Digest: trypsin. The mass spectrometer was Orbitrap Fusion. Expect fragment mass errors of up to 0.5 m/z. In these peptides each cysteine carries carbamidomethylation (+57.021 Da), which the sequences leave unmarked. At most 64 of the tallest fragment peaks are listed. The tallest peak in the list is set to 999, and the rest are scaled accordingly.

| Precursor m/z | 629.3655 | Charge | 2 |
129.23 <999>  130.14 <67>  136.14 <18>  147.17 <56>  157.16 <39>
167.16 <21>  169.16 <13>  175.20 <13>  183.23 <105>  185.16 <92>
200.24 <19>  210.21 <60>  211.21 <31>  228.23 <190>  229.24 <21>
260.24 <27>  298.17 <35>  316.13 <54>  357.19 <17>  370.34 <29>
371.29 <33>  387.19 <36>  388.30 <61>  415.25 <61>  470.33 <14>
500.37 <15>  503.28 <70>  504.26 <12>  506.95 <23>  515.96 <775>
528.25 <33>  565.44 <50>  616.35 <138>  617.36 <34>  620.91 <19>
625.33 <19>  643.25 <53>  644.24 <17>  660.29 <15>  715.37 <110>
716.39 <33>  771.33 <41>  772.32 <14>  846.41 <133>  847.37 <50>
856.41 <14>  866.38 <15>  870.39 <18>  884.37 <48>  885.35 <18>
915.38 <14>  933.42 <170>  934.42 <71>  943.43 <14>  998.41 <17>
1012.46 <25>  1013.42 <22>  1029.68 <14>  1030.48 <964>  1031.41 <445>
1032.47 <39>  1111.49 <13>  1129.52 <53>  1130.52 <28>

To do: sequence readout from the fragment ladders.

Neutral mass 1256.716 Da (precursor m/z 629.3655, 2+).

The y series is read from the C-terminus and starts from water plus a proton (19.018):
y1 147.17: +128.15 = K/Q
y2 260.24: +113.07 = L/I
y3 388.30: +128.06 = K/Q
y4 503.28: +114.98 = D
y5 616.35: +113.07 = L/I
y6 715.37: +99.02 = V
y7 846.41: +131.04 = M
y8 933.42: +87.01 = S
y9 1030.48: +97.06 = P
y10 1129.52: +99.04 = V
From the final y ion to the whole peptide (MH+): 128.20 = K/Q

The matching sequence is KVPSMVLDQLK, which has a calculated mass of 1256.716 Da. These steps cannot tell L from I or K from Q.

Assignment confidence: 99%
Peak labels:
mz,ion
147.17,y1+
210.21,b2-H2O+
228.23,b2+
260.24,y2+
371.29,y3-NH3+
388.30,y3+
503.28,y4+
504.26,y4+ isotope
515.96,y9++
565.44,y10++
616.35,y5+
617.36,y5+ isotope
715.37,y6+
716.39,y6+ isotope
846.41,y7+
847.37,y7+ isotope
933.42,y8+
934.42,y8+ isotope
1012.46,y9-H2O+
1030.48,y9+
1031.41,y9+ isotope
1129.52,y10+
1130.52,y10+ isotope